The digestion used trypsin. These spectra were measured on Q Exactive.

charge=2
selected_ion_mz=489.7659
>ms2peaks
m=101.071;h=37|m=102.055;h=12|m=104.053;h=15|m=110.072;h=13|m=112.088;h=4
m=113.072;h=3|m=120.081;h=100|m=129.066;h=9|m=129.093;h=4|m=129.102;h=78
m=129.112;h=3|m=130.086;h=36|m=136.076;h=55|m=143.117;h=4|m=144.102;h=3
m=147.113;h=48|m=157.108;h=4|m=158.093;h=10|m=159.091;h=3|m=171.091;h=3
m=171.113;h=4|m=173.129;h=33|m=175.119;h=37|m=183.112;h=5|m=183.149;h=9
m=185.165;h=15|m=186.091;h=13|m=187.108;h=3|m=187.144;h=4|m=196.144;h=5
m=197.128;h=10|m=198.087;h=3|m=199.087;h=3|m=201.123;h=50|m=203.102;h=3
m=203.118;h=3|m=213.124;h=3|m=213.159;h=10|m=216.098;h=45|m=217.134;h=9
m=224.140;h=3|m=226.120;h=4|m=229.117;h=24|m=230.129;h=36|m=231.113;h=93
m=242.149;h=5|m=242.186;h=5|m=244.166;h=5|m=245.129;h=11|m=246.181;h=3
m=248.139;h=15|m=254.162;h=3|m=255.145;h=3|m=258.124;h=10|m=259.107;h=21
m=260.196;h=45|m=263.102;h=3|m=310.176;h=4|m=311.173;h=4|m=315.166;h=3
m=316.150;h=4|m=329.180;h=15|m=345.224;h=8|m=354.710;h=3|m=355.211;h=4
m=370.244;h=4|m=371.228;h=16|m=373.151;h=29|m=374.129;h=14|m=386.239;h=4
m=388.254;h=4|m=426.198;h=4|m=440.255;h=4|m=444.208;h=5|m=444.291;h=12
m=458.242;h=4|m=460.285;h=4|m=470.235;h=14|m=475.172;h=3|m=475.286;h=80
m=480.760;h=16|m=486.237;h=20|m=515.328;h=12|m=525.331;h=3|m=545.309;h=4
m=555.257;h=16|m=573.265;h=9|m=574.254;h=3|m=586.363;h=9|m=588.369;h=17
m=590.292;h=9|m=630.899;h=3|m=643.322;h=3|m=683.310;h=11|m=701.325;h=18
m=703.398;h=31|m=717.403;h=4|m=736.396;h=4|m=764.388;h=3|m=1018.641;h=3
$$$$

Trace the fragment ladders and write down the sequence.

Precursor m/z 489.7659, charge 2+, neutral mass 977.517 Da.

y series, reading in from the C-terminus, initial value water plus a proton (19.018):
y1 147.113: +128.095 = K
y2 260.196: +113.083 = L/I
y3 388.254: +128.058 = Q
y4 475.286: +87.032 = S
y5 588.369: +113.083 = L/I
y6 703.398: +115.029 = D
Spacing between the final y ion and MH+: 275.13 = a gap (could be F + Q, or K + M(+15.99), in either order)

Result: [275.13]DLSQLK, incomplete where a mass is shown. Mass does not tell L from I, so L stands for either.

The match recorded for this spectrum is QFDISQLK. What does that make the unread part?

QF accounts for the 275.13 gap (calc. 275.127).
The peptide's calculated mass is 977.518 Da.

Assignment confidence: near certain, 99%
Ions assigned:
- 147.113: y1
- 260.196: y2
- 388.254: y3
- 475.286: y4
- 588.369: y5
- 703.398: y6
- 129.102: y1-H2O
- 130.086: y1-NH3
- 242.186: y2-H2O
- 370.244: y3-H2O
- 371.228: y3-NH3
- 258.124: b2-H2O
- 259.107: b2-NH3
- 373.151: b3-H2O
- 374.129: b3-NH3
- 486.237: b4-H2O
- 573.265: b5-H2O
- 574.254: b5-NH3
- 701.325: b6-H2O
- 101.071: a1
- 248.139: a2
- 480.760: prec-H2O^2
- 311.173: internal ISQ-H2O
- 316.150: internal DIS
- 329.180: internal ISQ
- 444.208: internal DISQ
- 120.081: immonium F